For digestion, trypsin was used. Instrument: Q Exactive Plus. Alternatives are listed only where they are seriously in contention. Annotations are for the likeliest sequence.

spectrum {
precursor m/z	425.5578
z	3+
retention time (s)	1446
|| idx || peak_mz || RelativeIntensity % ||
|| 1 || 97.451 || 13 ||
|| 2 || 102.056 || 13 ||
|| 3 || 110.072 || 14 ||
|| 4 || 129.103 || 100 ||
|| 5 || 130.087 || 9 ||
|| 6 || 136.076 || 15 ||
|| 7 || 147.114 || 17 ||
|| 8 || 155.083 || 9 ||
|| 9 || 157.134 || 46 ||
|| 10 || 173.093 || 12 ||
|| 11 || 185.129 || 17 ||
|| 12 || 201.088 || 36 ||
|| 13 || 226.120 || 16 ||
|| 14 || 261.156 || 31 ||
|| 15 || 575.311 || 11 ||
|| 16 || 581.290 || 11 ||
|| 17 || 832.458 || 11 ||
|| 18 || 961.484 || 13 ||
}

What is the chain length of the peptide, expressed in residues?
11 residues long.

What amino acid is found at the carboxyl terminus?
Residue: lysine (K).

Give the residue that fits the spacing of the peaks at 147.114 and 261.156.
It works out to 114.042, which fits asparagine (N) (residue mass 114.043).

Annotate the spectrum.
102.056 imm E, 129.103 y1-H2O+, 130.087 y1-NH3+, 147.114 y1+, 157.134 a2+, 173.093 AE-CO internal, 185.129 b2+, 201.088 AE internal, 261.156 y2+, 575.311 y5+, 581.290 y10++, 832.458 y7+, 961.484 y8+

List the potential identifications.
LAEEEKNTVNK
Reliability: 0.99